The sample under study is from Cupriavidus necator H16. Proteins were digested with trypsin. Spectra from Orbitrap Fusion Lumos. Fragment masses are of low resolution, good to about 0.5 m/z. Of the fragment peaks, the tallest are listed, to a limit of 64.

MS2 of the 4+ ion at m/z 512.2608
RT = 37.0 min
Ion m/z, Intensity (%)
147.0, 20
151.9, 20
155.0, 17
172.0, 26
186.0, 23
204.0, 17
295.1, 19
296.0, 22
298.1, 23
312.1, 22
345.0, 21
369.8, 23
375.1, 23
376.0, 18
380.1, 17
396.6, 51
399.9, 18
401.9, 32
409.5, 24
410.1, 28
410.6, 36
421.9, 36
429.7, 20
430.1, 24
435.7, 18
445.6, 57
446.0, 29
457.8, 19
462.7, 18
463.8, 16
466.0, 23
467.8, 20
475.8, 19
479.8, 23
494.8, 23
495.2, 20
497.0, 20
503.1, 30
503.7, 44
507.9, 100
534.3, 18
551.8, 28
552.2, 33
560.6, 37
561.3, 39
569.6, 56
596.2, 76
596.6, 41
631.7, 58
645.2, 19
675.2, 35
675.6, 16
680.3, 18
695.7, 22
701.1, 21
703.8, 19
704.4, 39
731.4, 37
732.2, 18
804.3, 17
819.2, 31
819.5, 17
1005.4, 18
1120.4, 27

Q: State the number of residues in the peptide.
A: 21 amino acid residues.

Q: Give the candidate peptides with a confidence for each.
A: QAIKQAGSAADDASSKANQGK
Reliability: 0.99

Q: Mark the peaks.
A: y_1 147.0; a_2 172.0; y_2-18 186.0; y_2 204.0; b_3-18 295.1; b_3-17 296.0; y_13^3 421.9; y_4 446.0; y_10^2 503.7; precursor-18^4 507.9; b_17^3 534.3; y_11^2 561.3; y_12^2 596.2; y_13^2 631.7; y_6 645.2; y_14^2 675.2; b_7-17 680.3; y_15^2 703.8; y_8 819.2; y_10 1005.4; y_11 1120.4

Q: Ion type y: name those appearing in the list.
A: y1, y2, y4, y6, y8, y10, y11, y12, y13, y14 and y15.

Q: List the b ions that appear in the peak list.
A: b17.

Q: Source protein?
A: Pilus assembly protein (H16_A0977, Q0KD01), residues 76 to 96; number of other genes with the same peptide: 1.

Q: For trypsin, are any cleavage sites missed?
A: Missed sites: 2, after K4 and K16.